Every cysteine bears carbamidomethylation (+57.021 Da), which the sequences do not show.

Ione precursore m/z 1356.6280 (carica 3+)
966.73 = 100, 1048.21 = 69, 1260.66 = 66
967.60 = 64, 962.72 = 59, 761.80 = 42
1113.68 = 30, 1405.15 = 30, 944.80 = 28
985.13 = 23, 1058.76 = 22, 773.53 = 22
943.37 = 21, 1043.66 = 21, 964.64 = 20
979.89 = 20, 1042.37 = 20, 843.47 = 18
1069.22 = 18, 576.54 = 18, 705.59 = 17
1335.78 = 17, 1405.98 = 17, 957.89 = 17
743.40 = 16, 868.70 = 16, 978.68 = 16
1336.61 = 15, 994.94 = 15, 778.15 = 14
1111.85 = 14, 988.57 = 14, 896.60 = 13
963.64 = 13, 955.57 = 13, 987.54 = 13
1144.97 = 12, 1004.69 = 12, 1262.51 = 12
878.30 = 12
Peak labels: 966.73 y20^2, 1048.21 y21^2, 1260.66 b11, 962.72 y10, 1113.68 b10, 1405.15 y28^2, 1043.66 y11-H2O, 1069.22 b19^2, 576.54 y6, 705.59 y7, 743.40 b6, 963.64 y10 iso1, 987.54 b18^2
What it could be:
  SNHQEFEAVAM[Oxidation]PESLESAYPEGSQVGSEVGTVEGSTALK 90%
Modified residues: oxidation on M11; Chemical formula: C172H267N45O67S; Monoisotopic mass: 4066.8590 Da; Precursor mass error: +0.8 ppm; Intensity explained: 47%; Bond coverage: 8 of 38; Protein match: Transcription termination factor 1 (TTF1, Q15361); Location: 339-377; Protein's organism: Homo sapiens; Precursor neutral mass: 4066.862 Da; Residues the ladder does not order: S1-F6, E7-A10, P12-A18, P20-V29, G30-V32, G34-K39

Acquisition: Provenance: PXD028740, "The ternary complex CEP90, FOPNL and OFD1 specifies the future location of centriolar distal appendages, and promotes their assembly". Organism: Homo sapiens. Sample conditions: strain: HEK293 Flp-In T-REx; material: centrosome-nucleus complexes; extract: streptavidin pull-down (BioID). Protein cleavage by trypsin. MS instrument: Orbitrap Fusion | fragmentation: CID. Fragment tolerance: 0.5 m/z.